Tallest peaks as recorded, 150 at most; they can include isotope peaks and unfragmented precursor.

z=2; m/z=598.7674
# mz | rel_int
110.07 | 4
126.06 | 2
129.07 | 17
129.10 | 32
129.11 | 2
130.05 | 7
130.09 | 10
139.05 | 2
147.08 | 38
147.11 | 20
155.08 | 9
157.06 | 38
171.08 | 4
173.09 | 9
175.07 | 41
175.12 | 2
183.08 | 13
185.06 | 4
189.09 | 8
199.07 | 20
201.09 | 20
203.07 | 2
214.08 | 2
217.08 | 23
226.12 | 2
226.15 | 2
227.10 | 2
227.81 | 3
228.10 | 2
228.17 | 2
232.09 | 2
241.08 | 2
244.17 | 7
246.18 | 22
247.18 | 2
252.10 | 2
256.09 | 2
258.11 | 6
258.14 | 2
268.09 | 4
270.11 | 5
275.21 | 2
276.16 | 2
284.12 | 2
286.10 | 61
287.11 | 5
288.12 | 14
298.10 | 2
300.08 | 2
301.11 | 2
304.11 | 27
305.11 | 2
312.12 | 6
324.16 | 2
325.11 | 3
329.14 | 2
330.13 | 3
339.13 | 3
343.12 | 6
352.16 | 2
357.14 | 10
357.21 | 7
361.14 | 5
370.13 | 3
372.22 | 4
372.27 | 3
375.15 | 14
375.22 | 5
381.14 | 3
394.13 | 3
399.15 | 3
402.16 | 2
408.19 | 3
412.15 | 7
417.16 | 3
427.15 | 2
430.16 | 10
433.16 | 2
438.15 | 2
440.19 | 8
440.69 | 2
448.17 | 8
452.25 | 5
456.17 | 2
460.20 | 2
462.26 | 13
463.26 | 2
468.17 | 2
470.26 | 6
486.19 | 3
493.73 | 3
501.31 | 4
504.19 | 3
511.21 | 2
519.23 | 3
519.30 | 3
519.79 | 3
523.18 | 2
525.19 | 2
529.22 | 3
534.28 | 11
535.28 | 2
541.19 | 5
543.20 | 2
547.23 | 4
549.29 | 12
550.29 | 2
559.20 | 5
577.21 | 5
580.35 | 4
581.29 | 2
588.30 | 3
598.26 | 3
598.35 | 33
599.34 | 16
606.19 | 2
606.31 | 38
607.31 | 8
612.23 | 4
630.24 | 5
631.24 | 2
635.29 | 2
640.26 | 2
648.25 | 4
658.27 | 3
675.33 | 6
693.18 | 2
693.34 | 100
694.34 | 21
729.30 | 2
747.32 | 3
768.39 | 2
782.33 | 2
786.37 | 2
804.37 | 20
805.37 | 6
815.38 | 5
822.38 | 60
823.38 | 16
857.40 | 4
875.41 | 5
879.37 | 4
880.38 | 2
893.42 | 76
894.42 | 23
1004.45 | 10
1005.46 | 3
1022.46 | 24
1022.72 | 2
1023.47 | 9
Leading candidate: SSEAESGSSEVK, 99%
PTMs: none; Formula: C46H77N13O24; Mass error: -0.2 ppm; Bond coverage: 10 of 11; Species: Mus musculus; Measured neutral mass: 1195.520 Da
Fragment ions:
* 147.11 = y1
* 246.18 = y2
* 375.22 = y3
* 462.26 = y4
* 549.29 = y5
* 606.31 = y6
* 693.34 = y7
* 822.38 = y8
* 893.42 = y9
* 1022.46 = y10
* 175.07 = b2
* 304.11 = b3
* 375.15 = b4
* 504.19 = b5
* 648.25 = b7
* 129.10 = y1-H2O
* 130.09 = y1-NH3
* 228.17 = y2-H2O
* 357.21 = y3-H2O
* 588.30 = y6-H2O
* 675.33 = y7-H2O
* 804.37 = y8-H2O
* 875.41 = y9-H2O
* 1004.45 = y10-H2O
* 157.06 = b2-H2O
* 286.10 = b3-H2O
* 357.14 = b4-H2O
* 486.19 = b5-H2O
* 630.24 = b7-H2O
* 147.08 = a2
* 173.09 = internal EA-CO
* 183.08 = internal EA-H2O
* 189.09 = internal SE-CO
* 199.07 = internal SE-H2O
* 201.09 = internal EA
* 214.08 = internal SGS-H2O
* 217.08 = internal SE
* 232.09 = internal SGS
* 270.11 = internal SEA-H2O
* 288.12 = internal SEA
* 312.12 = internal EAE-H2O
* 330.13 = internal EAE
* 361.14 = internal ESGS
* 417.16 = internal SEAE
* 247.18 = y2 iso1
* 287.11 = b3-H2O iso1
* 305.11 = b3 iso1
* 463.26 = y4 iso1
* 550.29 = y5 iso1
* 607.31 = y6 iso1
* 631.24 = b7-H2O iso1
* 694.34 = y7 iso1
* 805.37 = y8-H2O iso1
* 823.38 = y8 iso1
* 894.42 = y9 iso1
* 1005.46 = y10-H2O iso1
* 1023.47 = y10 iso1

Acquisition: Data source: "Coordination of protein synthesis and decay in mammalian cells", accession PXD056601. Sampled organism(s): Mus musculus. The proteins had been digested by trypsin. Instrument: Orbitrap Exploris 480, HCD.